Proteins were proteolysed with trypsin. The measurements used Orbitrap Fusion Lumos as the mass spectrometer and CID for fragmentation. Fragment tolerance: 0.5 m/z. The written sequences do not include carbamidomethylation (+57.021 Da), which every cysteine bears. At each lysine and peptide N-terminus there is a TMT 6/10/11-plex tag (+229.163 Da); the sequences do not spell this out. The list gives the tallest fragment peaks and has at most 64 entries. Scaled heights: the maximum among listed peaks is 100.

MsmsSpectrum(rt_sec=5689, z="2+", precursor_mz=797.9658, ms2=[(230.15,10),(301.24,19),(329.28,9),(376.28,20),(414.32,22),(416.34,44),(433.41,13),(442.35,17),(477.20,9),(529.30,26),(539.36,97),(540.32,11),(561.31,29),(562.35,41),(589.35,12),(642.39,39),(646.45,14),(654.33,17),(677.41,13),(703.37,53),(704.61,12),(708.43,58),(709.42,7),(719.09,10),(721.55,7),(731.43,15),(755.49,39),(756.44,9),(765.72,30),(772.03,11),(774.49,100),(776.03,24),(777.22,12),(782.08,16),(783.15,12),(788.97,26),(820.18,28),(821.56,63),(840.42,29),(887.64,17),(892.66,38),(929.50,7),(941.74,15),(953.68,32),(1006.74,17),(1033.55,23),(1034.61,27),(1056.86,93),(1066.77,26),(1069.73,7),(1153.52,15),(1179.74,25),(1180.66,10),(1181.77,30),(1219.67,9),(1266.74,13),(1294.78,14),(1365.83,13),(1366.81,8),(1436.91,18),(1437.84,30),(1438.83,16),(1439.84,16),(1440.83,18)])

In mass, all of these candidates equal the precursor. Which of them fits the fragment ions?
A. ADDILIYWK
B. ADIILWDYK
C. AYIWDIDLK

Answer: B
b and y ions that find a matching peak: 8 for A, 17 for B and 5 for C.

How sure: confident, 99%
Interpreted peaks:
mz,ion
376.28,y1
539.36,y2
654.33,y3
840.42,y4
953.68,y5
477.20,y5²⁺
1066.77,y6
1179.74,y7
1294.78,y8
301.24,b1
416.34,b2
529.30,b3
642.39,b4
755.49,b5
941.74,b6
1219.67,b8
788.97,p-H2O²⁺
540.32,y2 iso1
756.44,b5 iso1
1180.66,y7 iso1